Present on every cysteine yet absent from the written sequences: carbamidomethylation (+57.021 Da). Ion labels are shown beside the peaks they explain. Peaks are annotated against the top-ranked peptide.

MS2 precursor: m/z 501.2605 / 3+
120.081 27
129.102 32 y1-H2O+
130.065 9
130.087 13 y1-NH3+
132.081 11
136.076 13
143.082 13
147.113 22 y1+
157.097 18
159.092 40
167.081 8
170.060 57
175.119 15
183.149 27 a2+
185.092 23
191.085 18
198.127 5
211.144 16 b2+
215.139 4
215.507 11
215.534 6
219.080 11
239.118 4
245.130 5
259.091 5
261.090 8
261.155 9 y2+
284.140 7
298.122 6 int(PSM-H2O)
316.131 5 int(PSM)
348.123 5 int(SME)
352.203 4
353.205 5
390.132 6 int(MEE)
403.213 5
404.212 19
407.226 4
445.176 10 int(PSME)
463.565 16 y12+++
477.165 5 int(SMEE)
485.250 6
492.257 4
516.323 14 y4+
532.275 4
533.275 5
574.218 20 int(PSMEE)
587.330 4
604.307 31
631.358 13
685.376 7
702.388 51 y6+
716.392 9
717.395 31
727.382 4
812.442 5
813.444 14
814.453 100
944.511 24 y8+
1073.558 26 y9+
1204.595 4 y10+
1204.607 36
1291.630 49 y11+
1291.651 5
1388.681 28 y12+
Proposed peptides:
1. IPSMEEIADRVNK [99%]
Modified residues: none
Theoretical neutral mass: 1500.7606 Da
Cleavages seen: 9 of 12
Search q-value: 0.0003
Neutral mass: 1500.760 Da
Order not fixed by the main ion series: E6-I7, A8-D9, R10-V11

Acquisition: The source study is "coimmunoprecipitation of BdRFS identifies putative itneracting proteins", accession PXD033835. The sample under study is from Brachypodium distachyon. Experimental condition: material: leaf; health: healthy; extract: co-immunoprecipitation eluate, in-gel trypsin digest. Enzyme used for proteolysis: trypsin. The mass spectrometer was Q Exactive HF. Multiply charged fragments may be listed at their singly charged m/z, since the data were charge-deconvoluted.